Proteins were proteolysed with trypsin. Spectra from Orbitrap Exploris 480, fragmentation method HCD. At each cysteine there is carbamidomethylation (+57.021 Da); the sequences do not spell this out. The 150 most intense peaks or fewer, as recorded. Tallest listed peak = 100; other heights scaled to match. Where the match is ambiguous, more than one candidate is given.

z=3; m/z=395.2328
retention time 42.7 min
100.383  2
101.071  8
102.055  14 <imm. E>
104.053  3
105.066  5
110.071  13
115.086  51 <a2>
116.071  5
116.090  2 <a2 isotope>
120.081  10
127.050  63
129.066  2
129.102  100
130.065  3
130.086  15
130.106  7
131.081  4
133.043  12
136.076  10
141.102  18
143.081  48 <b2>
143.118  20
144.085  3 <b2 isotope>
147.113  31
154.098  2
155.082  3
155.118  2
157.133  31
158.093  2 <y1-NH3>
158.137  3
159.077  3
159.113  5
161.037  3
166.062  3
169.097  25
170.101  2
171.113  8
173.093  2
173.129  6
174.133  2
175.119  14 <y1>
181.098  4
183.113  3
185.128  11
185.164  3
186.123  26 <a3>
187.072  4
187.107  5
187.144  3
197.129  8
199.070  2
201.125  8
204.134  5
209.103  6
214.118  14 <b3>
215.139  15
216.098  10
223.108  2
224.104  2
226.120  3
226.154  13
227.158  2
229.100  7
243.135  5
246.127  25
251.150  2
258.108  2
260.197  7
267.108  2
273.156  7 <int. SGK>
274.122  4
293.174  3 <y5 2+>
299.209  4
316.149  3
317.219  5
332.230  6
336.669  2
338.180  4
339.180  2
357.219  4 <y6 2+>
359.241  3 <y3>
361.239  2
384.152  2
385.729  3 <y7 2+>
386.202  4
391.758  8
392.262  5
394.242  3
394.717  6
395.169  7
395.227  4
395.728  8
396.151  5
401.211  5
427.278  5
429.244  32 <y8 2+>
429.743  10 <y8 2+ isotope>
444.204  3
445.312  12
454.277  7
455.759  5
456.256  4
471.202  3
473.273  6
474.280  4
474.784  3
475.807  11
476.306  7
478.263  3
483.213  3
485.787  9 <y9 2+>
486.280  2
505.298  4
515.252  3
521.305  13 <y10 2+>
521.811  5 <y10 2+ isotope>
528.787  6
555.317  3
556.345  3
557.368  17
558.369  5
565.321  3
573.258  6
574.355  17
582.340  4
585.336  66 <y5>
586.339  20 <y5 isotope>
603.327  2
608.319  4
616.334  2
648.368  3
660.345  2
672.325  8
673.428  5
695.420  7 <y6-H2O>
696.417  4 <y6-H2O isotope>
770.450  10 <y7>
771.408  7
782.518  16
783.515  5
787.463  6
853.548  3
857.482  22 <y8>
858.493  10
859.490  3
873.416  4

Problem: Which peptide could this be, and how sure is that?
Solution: {"AAAISGKPELAR": "confident, 99%"}